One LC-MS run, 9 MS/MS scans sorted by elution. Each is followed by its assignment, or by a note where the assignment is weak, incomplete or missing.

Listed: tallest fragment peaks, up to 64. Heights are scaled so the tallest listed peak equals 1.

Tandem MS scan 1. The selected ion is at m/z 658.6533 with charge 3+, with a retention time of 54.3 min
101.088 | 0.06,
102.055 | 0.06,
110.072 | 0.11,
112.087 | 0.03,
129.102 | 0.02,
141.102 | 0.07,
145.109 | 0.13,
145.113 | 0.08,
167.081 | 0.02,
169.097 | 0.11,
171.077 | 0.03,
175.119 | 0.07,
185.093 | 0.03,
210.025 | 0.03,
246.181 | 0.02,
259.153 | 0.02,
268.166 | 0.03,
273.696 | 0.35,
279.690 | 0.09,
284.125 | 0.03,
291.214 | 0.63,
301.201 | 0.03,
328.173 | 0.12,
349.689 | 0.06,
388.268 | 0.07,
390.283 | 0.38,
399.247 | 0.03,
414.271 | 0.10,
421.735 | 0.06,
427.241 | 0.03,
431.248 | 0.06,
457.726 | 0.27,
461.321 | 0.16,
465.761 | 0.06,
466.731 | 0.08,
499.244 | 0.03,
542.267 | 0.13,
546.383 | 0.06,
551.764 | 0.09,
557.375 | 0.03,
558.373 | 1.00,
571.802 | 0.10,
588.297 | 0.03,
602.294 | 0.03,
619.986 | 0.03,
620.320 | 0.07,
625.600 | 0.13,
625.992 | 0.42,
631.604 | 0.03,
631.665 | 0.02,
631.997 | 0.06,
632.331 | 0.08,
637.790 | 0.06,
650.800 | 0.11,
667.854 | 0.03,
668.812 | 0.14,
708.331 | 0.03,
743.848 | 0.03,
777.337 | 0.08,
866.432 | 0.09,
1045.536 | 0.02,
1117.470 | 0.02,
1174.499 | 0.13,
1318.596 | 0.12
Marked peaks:
112.087 immonium R-NH3
141.102 internal-PA-CO
145.109 tag ion
169.097 internal-PA
259.153 b2
268.166 internal-PAV
279.690 y4++
284.125 internal-DPA
291.214 y1
328.173 b3-H3PO4
349.689 b6-H3PO4++
390.283 y2
427.241 b4-H3PO4
431.248 y7++
457.726 b8-H3PO4++
461.321 y3
542.267 b5-H3PO4
551.764 b10-H3PO4++
558.373 y4
602.294 b11-H3PO4++
625.992 precursor-H3PO4+++
667.854 y11++
708.331 b13-H3PO4++
743.848 b14-H3PO4++
1318.596 b12-H3PO4
Putative IDs:
1. (itraq4)-GGS(ph)VDRTDTSTDPAVK(itraq4) (0.99)
Theoretical neutral mass: 1972.9346 Da
Source protein: Protein Daple (Ccdc88c, Q6VGS5)
Taxon: Mus musculus
Stretches of unproven order: G1-G2, S3-D5, R6-T9, S10-D12

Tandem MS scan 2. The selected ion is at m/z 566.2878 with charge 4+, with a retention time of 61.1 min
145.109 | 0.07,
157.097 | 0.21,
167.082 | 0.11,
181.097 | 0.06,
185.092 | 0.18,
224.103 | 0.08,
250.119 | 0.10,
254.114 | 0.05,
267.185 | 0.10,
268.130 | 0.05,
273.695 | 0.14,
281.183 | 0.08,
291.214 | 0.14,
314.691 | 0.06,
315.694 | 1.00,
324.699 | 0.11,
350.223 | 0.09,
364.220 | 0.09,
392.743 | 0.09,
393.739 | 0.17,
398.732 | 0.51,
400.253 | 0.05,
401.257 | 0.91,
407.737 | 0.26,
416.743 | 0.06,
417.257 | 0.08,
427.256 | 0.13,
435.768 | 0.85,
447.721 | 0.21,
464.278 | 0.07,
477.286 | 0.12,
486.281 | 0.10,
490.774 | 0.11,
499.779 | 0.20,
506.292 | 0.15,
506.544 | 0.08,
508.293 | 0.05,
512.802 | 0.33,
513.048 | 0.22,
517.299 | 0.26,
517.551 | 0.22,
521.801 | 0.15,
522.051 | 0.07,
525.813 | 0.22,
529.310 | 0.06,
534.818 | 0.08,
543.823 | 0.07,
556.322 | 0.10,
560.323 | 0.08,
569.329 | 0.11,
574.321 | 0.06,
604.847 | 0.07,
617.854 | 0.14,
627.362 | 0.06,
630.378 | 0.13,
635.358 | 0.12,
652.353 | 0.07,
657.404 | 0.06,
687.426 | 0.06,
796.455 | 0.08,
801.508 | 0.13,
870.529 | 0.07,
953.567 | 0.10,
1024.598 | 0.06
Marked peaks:
145.109 tag ion
157.097 internal-PS-CO
167.082 internal-PS-H2O
185.092 internal-PS
281.183 b3++
291.214 y1
315.694 b4-H3PO4++
364.220 b5-H3PO4++
392.743 y6-NH3++
401.257 y6++
407.737 b6-H3PO4++
435.768 y7-H3PO4++
447.721 b6-H2O++
499.779 b8-H3PO4++
534.818 y9-H3PO4++
630.378 b4-H3PO4
687.426 y5-NH3
801.508 y6
870.529 y7-H3PO4
Putative IDs:
1. (itraq4)-SGK(itraq4)S(ph)PSPSPTS(ph)PGSLRK(itraq4) (0.85)
Theoretical neutral mass: 2261.1183 Da
Source protein: Serine/threonine-protein kinase DCLK1 (Dclk1, Q9JLM8)
Taxon: Mus musculus
Stretches of unproven order: S1-K3, S4-S11, P12-R16

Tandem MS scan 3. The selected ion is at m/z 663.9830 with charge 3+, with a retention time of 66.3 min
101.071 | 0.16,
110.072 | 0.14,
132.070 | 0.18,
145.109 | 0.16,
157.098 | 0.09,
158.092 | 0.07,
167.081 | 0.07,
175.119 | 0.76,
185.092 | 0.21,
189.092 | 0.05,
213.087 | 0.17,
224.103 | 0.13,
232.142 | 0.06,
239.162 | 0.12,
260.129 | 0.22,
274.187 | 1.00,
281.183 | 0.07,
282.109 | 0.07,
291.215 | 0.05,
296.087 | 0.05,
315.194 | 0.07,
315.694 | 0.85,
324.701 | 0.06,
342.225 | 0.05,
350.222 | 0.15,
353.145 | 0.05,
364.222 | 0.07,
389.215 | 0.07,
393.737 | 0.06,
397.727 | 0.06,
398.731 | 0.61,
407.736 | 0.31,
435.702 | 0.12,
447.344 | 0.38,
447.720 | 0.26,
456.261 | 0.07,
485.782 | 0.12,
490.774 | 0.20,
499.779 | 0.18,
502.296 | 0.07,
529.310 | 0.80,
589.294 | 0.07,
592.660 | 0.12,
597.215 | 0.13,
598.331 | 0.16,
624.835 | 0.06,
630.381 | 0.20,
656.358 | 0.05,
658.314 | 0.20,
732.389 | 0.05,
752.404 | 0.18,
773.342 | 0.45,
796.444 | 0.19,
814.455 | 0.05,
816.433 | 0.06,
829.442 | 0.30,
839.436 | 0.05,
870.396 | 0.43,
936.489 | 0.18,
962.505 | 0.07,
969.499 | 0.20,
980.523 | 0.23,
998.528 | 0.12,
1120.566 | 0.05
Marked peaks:
145.109 tag ion
158.092 y1-NH3
175.119 y1
232.142 b1
281.183 b3++
315.694 b4-H3PO4++
364.222 b5-H3PO4++
407.736 b6-H3PO4++
447.720 b6-H2O++
456.261 b7-H3PO4++
499.779 b8-H3PO4++
529.310 y5
598.331 y6-H3PO4
630.381 b4-H3PO4
658.314 precursor-NH3+++
796.444 y8-H3PO4
814.455 b6-H3PO4
980.523 y10-H3PO4
Putative IDs:
1. (itraq4)-SGK(itraq4)S(ph)PSPSPTS(ph)PGSLR (0.90)
Theoretical neutral mass: 1988.9213 Da
Source protein: Serine/threonine-protein kinase DCLK1 (Dclk1, Q9JLM8)
Taxon: Mus musculus
Stretches of unproven order: G2-K3, S4-S11, P12-L15

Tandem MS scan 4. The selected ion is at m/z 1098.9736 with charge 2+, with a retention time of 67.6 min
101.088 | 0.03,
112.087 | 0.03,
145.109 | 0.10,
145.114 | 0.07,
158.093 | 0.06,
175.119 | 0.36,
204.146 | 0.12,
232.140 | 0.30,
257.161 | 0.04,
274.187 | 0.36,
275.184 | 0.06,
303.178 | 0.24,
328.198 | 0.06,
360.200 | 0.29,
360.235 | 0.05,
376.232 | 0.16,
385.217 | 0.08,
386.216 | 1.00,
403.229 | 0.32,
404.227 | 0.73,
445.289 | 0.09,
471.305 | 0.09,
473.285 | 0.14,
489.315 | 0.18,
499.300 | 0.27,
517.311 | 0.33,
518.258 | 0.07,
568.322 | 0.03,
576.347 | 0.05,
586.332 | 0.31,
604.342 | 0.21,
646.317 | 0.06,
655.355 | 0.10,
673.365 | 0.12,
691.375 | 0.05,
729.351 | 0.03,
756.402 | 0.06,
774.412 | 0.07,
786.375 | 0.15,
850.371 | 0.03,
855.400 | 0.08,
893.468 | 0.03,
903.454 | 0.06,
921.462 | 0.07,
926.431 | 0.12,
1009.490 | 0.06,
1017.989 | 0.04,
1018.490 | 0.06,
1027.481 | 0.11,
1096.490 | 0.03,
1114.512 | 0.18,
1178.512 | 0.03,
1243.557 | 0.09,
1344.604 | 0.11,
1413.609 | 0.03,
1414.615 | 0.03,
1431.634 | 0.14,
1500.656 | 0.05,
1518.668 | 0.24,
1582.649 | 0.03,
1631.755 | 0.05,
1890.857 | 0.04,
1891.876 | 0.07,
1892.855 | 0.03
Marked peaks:
112.087 immonium R-NH3
145.109 tag ion
158.093 y1-NH3
175.119 y1
204.146 a1
232.140 b1
257.161 y2-NH3
274.187 y2
275.184 a2
303.178 b2
376.232 a3
385.217 y3-H2O
386.216 b3-H2O
403.229 y3
404.227 b3
489.315 a4
499.300 b4-H2O
517.311 b4
518.258 y4
576.347 a5
586.332 b5-H2O
604.342 b5
646.317 y5
673.365 b6-H2O
691.375 b6
729.351 y6-CH4SO
774.412 b7-H2O
786.375 y7-CH4SO
850.371 y7
893.468 a8
903.454 b8-H2O
921.462 b8
1178.512 y11-H3PO4
1582.649 y15-H3PO4
Putative IDs:
1. (itraq4)-SATLSSTES(ph)TASGM(ox)QDEVR (0.40)
2. (itraq4)-SATLSSTEST(ph)ASGM(ox)QDEVR (0.30)
3. (itraq4)-SATLSSTESTAS(ph)GM(ox)QDEVR (0.30)
The doubt is over which residue is modified.
Source protein: A-kinase anchor protein 12 (Akap12, Q9WTQ5)
Taxon: Mus musculus

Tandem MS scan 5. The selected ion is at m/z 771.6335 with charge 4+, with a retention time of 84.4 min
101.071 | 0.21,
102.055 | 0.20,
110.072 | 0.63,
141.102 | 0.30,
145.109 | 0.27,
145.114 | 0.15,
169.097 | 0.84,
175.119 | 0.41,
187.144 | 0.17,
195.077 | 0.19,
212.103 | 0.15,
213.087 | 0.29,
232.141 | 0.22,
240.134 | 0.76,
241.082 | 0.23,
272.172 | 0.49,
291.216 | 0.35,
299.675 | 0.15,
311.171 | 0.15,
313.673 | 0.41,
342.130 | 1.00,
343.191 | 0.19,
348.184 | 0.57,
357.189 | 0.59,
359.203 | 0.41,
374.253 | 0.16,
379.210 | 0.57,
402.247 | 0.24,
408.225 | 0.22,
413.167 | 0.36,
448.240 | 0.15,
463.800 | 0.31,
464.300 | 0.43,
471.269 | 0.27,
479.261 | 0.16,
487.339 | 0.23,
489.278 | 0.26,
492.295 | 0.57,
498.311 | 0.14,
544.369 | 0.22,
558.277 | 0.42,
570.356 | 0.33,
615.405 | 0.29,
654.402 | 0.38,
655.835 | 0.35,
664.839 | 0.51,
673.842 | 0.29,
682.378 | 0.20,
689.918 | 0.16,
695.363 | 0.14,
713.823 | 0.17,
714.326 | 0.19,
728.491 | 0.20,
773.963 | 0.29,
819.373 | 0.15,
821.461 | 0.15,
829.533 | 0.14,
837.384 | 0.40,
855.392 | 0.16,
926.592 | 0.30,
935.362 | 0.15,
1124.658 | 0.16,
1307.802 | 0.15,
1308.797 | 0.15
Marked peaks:
101.071 immonium Q
102.055 immonium E
110.072 immonium H
145.109 tag ion
175.119 y1
232.141 b1
272.172 y2
313.673 b5++
348.184 b6-H2O++
357.189 b6++
374.253 a3
402.247 b3
448.240 b8-H2O++
463.800 y7++
471.269 b4-H2O
489.278 b4
498.311 y8-H3PO4++
544.369 y3
558.277 b10++
615.405 y4
695.363 b6-H2O
728.491 y5
829.533 y6
926.592 y7
1124.658 y9-H3PO4
Putative IDs:
1. (itraq4)-SGISHSVTSDM(ox)QTIEQES(ph)PTLAK(itraq4)PR (0.95)
Theoretical neutral mass: 3082.4886 Da
Source protein: ADP-ribosylation factor GTPase-activating protein 3 (Arfgap3, Q9D8S3)
Taxon: Mus musculus
Stretches of unproven order: G2-I3, V7-D10, M11-S18

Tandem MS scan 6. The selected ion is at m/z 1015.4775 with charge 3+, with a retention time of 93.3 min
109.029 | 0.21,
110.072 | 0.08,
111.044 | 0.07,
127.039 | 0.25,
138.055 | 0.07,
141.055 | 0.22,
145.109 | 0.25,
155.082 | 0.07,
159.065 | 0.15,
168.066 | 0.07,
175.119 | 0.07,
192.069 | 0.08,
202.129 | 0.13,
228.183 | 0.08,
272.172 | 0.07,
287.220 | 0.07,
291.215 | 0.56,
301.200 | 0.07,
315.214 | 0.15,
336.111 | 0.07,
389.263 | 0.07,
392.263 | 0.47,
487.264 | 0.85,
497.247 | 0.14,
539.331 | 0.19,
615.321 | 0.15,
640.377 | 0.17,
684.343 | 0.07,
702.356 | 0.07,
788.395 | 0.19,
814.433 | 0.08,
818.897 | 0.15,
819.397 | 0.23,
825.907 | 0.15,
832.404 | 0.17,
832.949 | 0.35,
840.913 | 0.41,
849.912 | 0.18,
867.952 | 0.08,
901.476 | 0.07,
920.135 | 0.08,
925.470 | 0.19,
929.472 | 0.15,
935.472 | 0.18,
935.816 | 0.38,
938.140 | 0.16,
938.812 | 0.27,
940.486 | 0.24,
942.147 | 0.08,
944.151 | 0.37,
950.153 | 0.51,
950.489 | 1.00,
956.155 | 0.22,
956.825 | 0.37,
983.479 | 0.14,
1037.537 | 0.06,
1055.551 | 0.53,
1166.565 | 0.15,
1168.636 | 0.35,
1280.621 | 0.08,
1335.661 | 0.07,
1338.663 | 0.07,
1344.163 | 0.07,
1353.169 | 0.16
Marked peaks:
145.109 tag ion
202.129 b1
287.220 a2
291.215 y1
315.214 b2
392.263 y2
487.264 b4
497.247 internal-PGRAD
539.331 y3
615.321 b5
640.377 y4
684.343 b6-H2O
702.356 b6
832.949 y15++
901.476 y7
940.486 y8-H2O
1037.537 y9-H2O
1055.551 y9
1166.565 y21-H3PO4++
1168.636 y10
Putative IDs:
1. (itraq4)-GLGDQSS(ph)SRTS(ph)PGRADLPGSSSTFTK(itraq4) (0.30)
2. (itraq4)-GLGDQSSS(ph)RTS(ph)PGRADLPGSSSTFTK(itraq4) (0.25)
3. (itraq4)-GLGDQSS(ph)S(ph)RTSPGRADLPGSSSTFTK(itraq4) (0.15)
4. (itraq4)-GLGDQSSSRT(ph)S(ph)PGRADLPGSSSTFTK(itraq4) (0.05)
The doubt is over which residue is modified.

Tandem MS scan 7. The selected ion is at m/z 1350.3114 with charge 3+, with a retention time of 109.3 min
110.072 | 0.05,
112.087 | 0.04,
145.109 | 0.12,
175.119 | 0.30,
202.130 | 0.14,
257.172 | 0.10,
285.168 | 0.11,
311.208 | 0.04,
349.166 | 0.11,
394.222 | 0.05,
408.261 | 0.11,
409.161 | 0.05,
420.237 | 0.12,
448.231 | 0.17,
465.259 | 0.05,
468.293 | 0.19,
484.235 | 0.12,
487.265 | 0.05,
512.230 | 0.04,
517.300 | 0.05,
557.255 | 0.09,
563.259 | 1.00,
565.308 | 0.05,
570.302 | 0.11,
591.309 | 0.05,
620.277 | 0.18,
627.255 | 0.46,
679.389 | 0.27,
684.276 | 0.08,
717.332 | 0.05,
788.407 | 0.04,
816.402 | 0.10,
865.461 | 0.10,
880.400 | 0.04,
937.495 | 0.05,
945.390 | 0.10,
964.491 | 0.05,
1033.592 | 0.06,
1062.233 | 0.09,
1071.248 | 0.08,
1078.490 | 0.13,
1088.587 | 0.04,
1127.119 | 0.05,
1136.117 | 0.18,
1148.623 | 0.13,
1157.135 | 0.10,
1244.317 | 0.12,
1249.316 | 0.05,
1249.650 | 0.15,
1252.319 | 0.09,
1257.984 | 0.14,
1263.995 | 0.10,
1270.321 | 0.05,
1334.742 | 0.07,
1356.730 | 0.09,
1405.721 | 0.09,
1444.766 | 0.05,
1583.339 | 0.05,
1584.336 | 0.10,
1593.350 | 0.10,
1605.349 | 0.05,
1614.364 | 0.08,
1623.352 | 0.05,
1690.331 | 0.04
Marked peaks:
112.087 immonium R-NH3
145.109 tag ion
175.119 y1
202.130 b1
285.168 b2-CH4SO
349.166 b2
448.231 b3-CH4SO
465.259 internal-RPNP
468.293 y4
484.235 a3
512.230 b3
517.300 y9++
563.259 b4-CH4SO
565.308 y5-NH3
570.302 internal-PAGSTR
620.277 b5-CH4SO
627.255 b4
679.389 y6
684.276 b5
717.332 b6-CH4SO
816.402 b7-CH4SO
880.400 b7
1033.592 y9
1078.490 b9-CH4SO
1157.135 y22-H3PO4++
Putative IDs:
1. (itraq4)-GM(ox)YDGPVFDLTTT(ph)PK(itraq4)GGTPAGSTRGS(ph)PTRPNPPVR (0.35)
2. (itraq4)-GM(ox)YDGPVFDLTTTPK(itraq4)GGT(ph)PAGSTRGS(ph)PTRPNPPVR (0.10)
3. (itraq4)-GM(ox)YDGPVFDLT(ph)TTPK(itraq4)GGTPAGSTRGS(ph)PTRPNPPVR (0.10)
4. (itraq4)-GM(ox)YDGPVFDLTT(ph)TPK(itraq4)GGTPAGSTRGS(ph)PTRPNPPVR (0.05)
The doubt is over which residue is modified.

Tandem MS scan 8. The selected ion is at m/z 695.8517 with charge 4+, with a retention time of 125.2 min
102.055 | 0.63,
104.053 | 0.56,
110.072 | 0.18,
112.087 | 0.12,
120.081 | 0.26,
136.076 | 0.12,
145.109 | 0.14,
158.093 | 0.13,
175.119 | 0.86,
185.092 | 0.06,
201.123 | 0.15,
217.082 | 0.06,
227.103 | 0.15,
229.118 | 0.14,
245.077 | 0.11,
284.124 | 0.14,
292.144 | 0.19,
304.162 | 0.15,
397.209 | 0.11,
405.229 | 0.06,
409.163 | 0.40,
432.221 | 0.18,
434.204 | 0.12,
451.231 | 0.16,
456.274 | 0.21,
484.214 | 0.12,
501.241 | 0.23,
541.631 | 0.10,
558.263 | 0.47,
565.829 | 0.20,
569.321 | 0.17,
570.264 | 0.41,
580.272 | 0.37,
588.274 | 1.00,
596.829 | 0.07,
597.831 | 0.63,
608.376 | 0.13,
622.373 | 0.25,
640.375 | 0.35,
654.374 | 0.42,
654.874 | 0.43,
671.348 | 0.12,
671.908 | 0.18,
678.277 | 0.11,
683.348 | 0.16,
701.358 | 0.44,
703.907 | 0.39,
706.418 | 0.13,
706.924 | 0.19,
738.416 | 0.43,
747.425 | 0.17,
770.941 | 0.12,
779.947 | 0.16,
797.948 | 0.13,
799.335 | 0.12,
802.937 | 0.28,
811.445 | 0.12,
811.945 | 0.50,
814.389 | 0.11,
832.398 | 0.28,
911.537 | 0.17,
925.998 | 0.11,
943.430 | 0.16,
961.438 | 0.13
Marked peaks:
102.055 immonium E
104.053 immonium M
110.072 immonium H
112.087 immonium R-NH3
145.109 tag ion
158.093 y1-NH3
175.119 y1
201.123 internal-LS
217.082 internal-SE
227.103 internal-PE
229.118 internal-EV
284.124 internal-PEG
292.144 b1
304.162 y2
397.209 internal-PEGI
405.229 b2
432.221 y3
456.274 b5++
501.241 y4-H3PO4
541.631 b12+++
569.321 b7++
588.274 y5-H3PO4
597.831 b8++
654.374 b9++
654.874 b9++ isotope
671.348 precursor-H3PO4++++
701.358 y6-H3PO4
703.907 b10++
738.416 b11-H2O++
747.425 b11++
799.335 y6
802.937 b12-H2O++
811.945 b12++
832.398 y7-H3PO4
911.537 b5
925.998 b14++
961.438 y8-H3PO4
Putative IDs:
1. (itraq4)-M(ox)LPK(itraq4)HPEGIVSEVEMLSS(ph)QER (0.85)
Theoretical neutral mass: 2779.3529 Da
Source protein: A-kinase anchor protein 12 (Akap12, Q9WTQ5)
Taxon: Mus musculus
Stretches of unproven order: P3-H5, P6-E7, V13-E14, L16-S18

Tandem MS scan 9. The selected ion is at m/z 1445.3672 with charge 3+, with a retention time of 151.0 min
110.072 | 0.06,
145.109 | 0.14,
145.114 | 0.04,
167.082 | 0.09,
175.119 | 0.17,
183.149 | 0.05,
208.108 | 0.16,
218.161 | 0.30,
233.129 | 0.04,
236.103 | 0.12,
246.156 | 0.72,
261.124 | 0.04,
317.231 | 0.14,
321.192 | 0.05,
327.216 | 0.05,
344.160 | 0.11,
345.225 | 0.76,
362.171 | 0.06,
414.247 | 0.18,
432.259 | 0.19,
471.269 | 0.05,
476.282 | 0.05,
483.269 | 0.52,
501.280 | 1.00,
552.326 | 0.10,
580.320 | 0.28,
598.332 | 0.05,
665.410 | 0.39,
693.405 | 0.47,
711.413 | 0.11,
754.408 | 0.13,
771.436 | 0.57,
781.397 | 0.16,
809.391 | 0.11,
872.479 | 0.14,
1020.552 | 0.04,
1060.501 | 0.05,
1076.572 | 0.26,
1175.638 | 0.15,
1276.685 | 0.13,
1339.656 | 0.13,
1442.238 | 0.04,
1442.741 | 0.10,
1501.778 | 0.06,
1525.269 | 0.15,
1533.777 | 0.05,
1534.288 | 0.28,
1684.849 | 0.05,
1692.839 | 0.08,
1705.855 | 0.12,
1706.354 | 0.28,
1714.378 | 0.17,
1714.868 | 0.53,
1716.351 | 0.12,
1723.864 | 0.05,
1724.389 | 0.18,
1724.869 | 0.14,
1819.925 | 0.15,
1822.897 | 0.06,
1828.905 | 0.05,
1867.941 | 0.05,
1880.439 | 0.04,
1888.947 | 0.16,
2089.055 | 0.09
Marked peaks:
110.072 immonium H
145.109 tag ion
175.119 y1
218.161 a1
233.129 internal-PY-CO
246.156 b1
261.124 internal-PY
317.231 a2
327.216 b2-H2O
344.160 internal-PYT-H2O
345.225 b2
362.171 internal-PYT
414.247 b3-H2O
432.259 b3
476.282 y4
501.280 b4-H3PO4
598.332 b5-H3PO4
711.413 b6-H3PO4
754.408 y7-NH3
771.436 y7
781.397 a6
809.391 b6
872.479 y8
1076.572 y10
1175.638 y11
1276.685 y12
1533.777 y30-H3PO4++
1714.378 y33-H3PO4++
1714.868 y33-H3PO4++ isotope
2089.055 y20
Putative IDs:
1. (itraq4)-TVSS(ph)PIPYTPSPSSSRPIS(ph)PGLSYASHTVGFTPPTSLTR (0.25)
2. (itraq4)-TVSS(ph)PIPYTPS(ph)PSSSRPISPGLSYASHTVGFTPPTSLTR (0.20)
3. (itraq4)-TVSS(ph)PIPYT(ph)PSPSSSRPISPGLSYASHTVGFTPPTSLTR (0.05)
4. (itraq4)-TVSS(ph)PIPYTPSPSSS(ph)RPISPGLSYASHTVGFTPPTSLTR (0.05)
The doubt is over which residue is modified.

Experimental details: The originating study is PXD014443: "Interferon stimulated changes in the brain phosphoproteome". The sample was prepared from Mus musculus. Conditions of this sample: material: primary astrocytes; extract: singly phosphorylated peptides; fraction: 2. The peptides come from proteins digested with trypsin. The mass spectrometer was Q Exactive.